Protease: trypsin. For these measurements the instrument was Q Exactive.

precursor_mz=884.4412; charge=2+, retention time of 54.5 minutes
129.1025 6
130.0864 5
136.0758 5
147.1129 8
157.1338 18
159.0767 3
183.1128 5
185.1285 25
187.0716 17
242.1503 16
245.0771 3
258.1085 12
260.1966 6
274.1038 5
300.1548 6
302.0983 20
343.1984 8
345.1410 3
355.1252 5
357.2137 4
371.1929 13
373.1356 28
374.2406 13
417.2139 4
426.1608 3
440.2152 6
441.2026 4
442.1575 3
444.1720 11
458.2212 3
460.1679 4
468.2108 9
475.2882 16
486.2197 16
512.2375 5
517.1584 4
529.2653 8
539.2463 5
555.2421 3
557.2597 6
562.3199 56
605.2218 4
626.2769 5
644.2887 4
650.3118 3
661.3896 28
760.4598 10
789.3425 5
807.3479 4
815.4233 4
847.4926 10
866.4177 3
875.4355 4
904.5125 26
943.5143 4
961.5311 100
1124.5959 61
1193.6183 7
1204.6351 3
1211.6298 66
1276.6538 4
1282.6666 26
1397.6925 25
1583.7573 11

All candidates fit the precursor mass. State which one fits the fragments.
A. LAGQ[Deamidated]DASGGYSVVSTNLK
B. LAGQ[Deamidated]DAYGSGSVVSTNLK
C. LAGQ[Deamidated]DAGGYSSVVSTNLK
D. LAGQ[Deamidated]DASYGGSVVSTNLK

(D)
The b and y ions that match come to 19 for A, 18 for B, 17 for C and 22 for D.

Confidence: high
Fragment assignments: y10 (961.5311); y12 (1211.6298); y11 (1124.5959); y5 (562.3199); y6 (661.3896); internal AGQ[Deamidated]D (373.1356); y9 (904.5125); y13 (1282.6666); b2 (185.1285); y14 (1397.6925); internal GQ[Deamidated]D (302.0983); a2 (157.1338); internal GQ[Deamidated] (187.0716); y4 (475.2882); b3 (242.1503); b5 (486.2197); b4 (371.1929); y3 (374.2406); internal AGQ[Deamidated] (258.1085); y16 (1583.7573); y8 (847.4926); y7 (760.4598); b5-H2O (468.2108); a4 (343.1984); y1 (147.1129); a6 (529.2653); y12-H2O (1193.6183); b6 (557.2597); y1-H2O (129.1025); y2 (260.1966); b7-H2O (626.2769); immonium Y (136.0758); b6-H2O (539.2463); b8-H2O (789.3425); y1-NH3 (130.0864); internal DAS (274.1038); b7 (644.2887); b8 (807.3479); y3-NH3 (357.2137); prec-H2O^2 (875.4355); y10-H2O (943.5143); internal Q[Deamidated]D (245.0771); internal AS (159.0767)